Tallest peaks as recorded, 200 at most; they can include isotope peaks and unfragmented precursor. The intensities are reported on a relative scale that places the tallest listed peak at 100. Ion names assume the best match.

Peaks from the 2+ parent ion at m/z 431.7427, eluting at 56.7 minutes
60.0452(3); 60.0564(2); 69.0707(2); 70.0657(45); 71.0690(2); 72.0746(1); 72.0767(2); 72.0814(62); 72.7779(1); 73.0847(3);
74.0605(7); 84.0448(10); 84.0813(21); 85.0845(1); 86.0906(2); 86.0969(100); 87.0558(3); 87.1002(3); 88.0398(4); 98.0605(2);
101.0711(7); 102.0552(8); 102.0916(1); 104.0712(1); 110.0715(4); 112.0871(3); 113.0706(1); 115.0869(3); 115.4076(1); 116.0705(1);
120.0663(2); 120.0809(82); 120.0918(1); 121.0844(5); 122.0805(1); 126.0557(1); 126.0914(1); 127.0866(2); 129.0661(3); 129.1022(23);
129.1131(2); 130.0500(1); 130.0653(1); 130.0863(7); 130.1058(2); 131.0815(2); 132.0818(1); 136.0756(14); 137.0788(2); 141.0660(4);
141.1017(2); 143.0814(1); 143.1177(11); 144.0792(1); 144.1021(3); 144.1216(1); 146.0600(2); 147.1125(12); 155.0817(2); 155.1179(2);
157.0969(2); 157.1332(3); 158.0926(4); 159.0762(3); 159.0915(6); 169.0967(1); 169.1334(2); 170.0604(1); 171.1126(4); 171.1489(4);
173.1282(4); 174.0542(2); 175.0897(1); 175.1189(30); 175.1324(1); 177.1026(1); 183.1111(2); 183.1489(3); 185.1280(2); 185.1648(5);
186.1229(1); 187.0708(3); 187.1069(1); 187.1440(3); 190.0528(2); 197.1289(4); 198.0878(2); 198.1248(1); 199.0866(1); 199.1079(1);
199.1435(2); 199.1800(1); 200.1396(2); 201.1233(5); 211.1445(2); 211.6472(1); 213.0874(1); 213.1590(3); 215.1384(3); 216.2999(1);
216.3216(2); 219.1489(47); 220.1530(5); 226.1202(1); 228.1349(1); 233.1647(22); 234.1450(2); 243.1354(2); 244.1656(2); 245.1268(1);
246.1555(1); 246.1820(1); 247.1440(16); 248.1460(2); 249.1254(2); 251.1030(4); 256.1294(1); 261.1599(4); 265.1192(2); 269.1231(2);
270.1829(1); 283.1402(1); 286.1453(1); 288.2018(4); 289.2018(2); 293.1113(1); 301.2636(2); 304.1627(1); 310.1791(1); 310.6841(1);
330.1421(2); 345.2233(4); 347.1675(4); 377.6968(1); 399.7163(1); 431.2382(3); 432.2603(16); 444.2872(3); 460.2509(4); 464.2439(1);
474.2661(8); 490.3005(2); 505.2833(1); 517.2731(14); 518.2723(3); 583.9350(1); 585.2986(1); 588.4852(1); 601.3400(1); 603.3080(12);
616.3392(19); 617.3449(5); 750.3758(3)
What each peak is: 175.1189 = y1; 347.1675 = y3; 460.2509 = y4; 517.2731 = y5; 616.3392 = y6; 247.1440 = b2; 158.0926 = y1-NH3; 330.1421 = y3-NH3; 219.1489 = a2; 129.1022 = internal VG-CO; 143.1177 = internal GL-CO; 157.0969 = internal VG; 171.1126 = internal GL; 171.1489 = internal VV-CO; 199.1435 = internal VV; 228.1349 = internal GLG; 270.1829 = internal VGL; 72.0814 = immonium V; 86.0969 = immonium L/I; 88.0398 = immonium D; 112.0871 = immonium R-NH3; 120.0809 = immonium F; 129.1131 = immonium R; 73.0847 = immonium V 13C; 87.1002 = immonium L/I 13C; 121.0844 = immonium F 13C; 144.1216 = internal GL-CO 13C; 220.1530 = a2 13C; 248.1460 = b2 13C; 518.2723 = y5 13C; 617.3449 = y6 13C
Possible peptides:
* FVVGLGDR 95%
Formula: C39H63N11O11; Monoisotopic mass: 861.4709 Da; Error: -0.0 ppm; Matched intensity: 54%; Cleavages seen: 5 of 7; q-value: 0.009; Protein: AAA+ ATPase domain-containing protein (PANT1444_LOCUS8065, A0A7S0EFJ1); Position in protein: 117-124; Neutral mass: 861.471 Da; Order taken from the database: F1-V2, G6-D7

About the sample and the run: The sample: method: Q Exactive HF. Enzyme used for proteolysis: trypsin. Which fragmentation method? HCD.